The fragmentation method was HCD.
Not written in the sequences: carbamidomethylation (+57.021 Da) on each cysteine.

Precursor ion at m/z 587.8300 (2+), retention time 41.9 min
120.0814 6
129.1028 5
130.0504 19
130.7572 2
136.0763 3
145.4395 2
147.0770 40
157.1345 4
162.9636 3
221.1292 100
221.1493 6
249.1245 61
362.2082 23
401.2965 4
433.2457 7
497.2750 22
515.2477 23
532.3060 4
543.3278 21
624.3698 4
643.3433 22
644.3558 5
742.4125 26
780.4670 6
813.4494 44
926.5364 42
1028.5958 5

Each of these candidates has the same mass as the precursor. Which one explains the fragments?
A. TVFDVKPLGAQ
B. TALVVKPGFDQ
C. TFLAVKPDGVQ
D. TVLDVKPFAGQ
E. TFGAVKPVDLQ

Best fit: C

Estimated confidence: confident
Matched peaks: {"120.0814": "imm(F)", "130.0504": "y1-17", "147.0770": "y1", "221.1292": "a2", "249.1245": "b2", "362.2082": "b3", "433.2457": "b4", "515.2477": "y5", "643.3433": "y6", "742.4125": "y7", "813.4494": "y8", "926.5364": "y9"}